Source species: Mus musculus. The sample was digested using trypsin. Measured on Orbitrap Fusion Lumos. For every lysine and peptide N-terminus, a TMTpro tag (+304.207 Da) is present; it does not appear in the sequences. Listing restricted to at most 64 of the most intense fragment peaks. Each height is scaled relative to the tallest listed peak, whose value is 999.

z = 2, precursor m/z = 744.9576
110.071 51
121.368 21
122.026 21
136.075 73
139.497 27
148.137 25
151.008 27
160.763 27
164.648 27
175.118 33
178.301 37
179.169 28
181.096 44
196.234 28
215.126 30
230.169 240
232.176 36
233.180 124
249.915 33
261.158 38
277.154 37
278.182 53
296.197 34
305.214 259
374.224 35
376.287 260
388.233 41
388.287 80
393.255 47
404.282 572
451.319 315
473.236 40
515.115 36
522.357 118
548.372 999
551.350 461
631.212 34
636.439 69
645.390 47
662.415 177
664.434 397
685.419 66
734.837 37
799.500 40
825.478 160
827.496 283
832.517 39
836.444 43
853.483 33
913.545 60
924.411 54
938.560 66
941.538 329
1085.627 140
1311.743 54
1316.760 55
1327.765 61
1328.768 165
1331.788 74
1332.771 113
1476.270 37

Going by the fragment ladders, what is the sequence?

For the precursor at m/z 744.9576 in charge state 2+, the neutral mass is 1487.901 Da.

y series (read from the C-terminus; start 19.018, water plus a proton):
y1 451.319: +432.301 = K(+304.21)
y2 548.372: +97.053 = P
y3 662.415: +114.043 = N
y4 825.478: +163.063 = Y
y5 938.560: +113.082 = L/I
y6 1085.627: +147.067 = F
From the last y ion to the intact peptide (MH+): 403.28 = V with the terminal +304.21

b ions read from the N-terminal end; the starting point is a proton (1.007):
b1 404.282: +403.275 = V with the terminal +304.21
b2 551.350: +147.068 = F
b3 664.434: +113.084 = L/I
b4 827.496: +163.062 = Y
b5 941.538: +114.042 = N
Last b ion to whole peptide (MH+, less water): 529.36 = possibly K(+304.21) + P (order not shown)

The matching sequence is VFIYNPK, which has a calculated mass of 1487.900 Da. The mass differences alone cannot distinguish L from I.

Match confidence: confident, 99%
Labelled peaks: immonium Y 136.075, internal FI 261.158, internal IY 277.154, intact tag 305.214, a1 376.287, b1 404.282, y1 451.319, y2 548.372, b2 551.350, a3 636.439, y3-NH3 645.390, y3 662.415, b3 664.434, a4 799.500, y4 825.478, b4 827.496, a5 913.545, y5 938.560, b5 941.538, y6 1085.627